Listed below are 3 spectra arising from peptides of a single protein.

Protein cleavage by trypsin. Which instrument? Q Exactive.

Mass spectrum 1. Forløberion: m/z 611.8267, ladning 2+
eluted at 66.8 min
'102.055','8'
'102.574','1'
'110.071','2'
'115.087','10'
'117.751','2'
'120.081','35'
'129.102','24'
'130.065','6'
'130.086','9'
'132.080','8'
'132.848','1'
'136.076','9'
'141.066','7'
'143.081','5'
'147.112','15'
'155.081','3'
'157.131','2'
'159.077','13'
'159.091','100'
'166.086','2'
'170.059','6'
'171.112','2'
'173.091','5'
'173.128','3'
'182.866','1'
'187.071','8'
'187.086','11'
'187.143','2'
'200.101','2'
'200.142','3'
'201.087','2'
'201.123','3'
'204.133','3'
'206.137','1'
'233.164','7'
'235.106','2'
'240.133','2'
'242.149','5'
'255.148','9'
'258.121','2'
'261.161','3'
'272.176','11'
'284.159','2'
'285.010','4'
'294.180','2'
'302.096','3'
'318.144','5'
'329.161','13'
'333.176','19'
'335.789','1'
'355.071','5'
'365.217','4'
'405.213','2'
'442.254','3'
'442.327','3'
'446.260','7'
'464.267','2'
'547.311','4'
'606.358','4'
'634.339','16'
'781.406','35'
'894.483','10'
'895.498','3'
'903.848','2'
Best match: AAWLFSTLGEK [0.99]
Fragment ions:
* 102.055 = immonium E
* 115.087 = a(2)
* 120.081 = immonium F
* 129.102 = y(1)-H2O
* 130.086 = y(1)-NH3
* 143.081 = b(2)
* 147.112 = y(1)
* 159.077 = int(GE-CO)
* 159.091 = immonium W
* 171.112 = int(LG)
* 187.071 = int(GE)
* 233.164 = int(LF-CO)
* 235.106 = int(FS)
* 258.121 = int(AW)
* 261.161 = int(LF)
* 329.161 = b(3)
* 333.176 = y(3)
* 446.260 = y(4)
* 547.311 = y(5)
* 634.339 = y(6)
* 781.406 = y(7)
* 894.483 = y(8)

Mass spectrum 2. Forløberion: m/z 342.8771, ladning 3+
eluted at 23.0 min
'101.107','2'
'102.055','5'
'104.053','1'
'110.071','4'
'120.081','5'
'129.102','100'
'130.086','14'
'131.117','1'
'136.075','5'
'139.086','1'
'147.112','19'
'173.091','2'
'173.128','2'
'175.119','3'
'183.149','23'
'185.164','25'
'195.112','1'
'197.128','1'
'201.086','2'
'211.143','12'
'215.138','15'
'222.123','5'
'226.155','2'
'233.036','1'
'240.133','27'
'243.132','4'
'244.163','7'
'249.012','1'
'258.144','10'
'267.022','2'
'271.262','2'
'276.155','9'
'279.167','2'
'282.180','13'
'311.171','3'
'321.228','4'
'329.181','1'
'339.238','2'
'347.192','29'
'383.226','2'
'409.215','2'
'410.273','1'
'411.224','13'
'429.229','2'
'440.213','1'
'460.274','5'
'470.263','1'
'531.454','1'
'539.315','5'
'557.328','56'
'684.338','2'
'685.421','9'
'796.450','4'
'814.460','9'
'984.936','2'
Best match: VIEKPIAEK [0.99]
Fragment ions:
* 101.107 = immonium K
* 102.055 = immonium E
* 129.102 = y(1)-H2O
* 130.086 = y(1)-NH3
* 147.112 = y(1)
* 173.091 = int(AE-CO)
* 183.149 = int(PI-CO)
* 185.164 = a(2)
* 201.086 = int(AE)
* 211.143 = int(PI)
* 215.138 = int(IE-CO)
* 226.155 = int(KP)
* 243.132 = int(IE)
* 258.144 = y(2)-H2O
* 276.155 = y(2)
* 279.167 = y(5) 2+
* 282.180 = int(PIA)
* 329.181 = y(3)-H2O
* 339.238 = int(KPI)
* 347.192 = y(3)
* 410.273 = int(KPIA)
* 411.224 = int(PIAE)
* 460.274 = y(4)
* 539.315 = y(5)-H2O
* 557.328 = y(5)
* 685.421 = y(6)
* 796.450 = y(7)-H2O
* 814.460 = y(7)

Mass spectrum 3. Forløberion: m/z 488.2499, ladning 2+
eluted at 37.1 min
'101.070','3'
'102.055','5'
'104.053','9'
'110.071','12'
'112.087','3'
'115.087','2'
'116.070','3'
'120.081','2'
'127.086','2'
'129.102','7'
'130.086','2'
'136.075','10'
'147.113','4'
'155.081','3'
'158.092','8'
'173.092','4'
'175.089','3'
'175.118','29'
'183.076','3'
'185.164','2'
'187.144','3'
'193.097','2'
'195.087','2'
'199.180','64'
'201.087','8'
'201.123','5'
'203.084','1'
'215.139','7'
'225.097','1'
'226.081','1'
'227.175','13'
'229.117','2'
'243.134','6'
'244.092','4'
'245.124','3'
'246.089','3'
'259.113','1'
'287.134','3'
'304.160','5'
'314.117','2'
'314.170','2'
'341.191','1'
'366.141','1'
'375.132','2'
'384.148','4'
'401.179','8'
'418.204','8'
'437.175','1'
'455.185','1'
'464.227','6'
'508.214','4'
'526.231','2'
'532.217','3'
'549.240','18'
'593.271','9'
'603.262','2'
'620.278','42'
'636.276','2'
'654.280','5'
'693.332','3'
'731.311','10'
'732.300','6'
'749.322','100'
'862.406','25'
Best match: LLEAMNER [0.99]
Fragment ions:
* 102.055 = immonium E
* 104.053 = immonium M
* 112.087 = immonium R-NH3
* 158.092 = y(1)-NH3
* 173.092 = int(EA-CO)
* 175.089 = int(AM-CO)
* 175.118 = y(1)
* 183.076 = int(EA-H2O)
* 199.180 = a(2)
* 201.087 = int(EA)
* 203.084 = int(AM)
* 215.139 = int(LE-CO)
* 226.081 = int(NE-H2O)
* 227.175 = b(2)
* 243.134 = int(LE)
* 244.092 = int(NE)
* 246.089 = int(MN)
* 287.134 = y(2)-NH3
* 304.160 = y(2)
* 314.170 = int(LEA)
* 375.132 = int(MNE)
* 401.179 = y(3)-NH3
* 418.204 = y(3)
* 532.217 = y(4)-NH3
* 549.240 = y(4)
* 620.278 = y(5)
* 731.311 = y(6)-H2O
* 732.300 = y(6)-NH3
* 749.322 = y(6)
* 862.406 = y(7)
Likely also present: ETHSAQIVEAMSR, 3+, precursor 486.91. Ions: b(4) 455.185, y(4) 464.227, y(5) 593.271, b(6) 654.280

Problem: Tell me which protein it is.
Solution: DUF2225 domain-containing protein (HMPREF9195_01828, A0AA87TED6, Treponema medium).

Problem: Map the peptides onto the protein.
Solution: VIEKPIAEK (90-98), LLEAMNER (99-106), AAWLFSTLGEK (159-169).

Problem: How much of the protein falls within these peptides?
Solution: 10% of the sequence (28 out of 293 residues).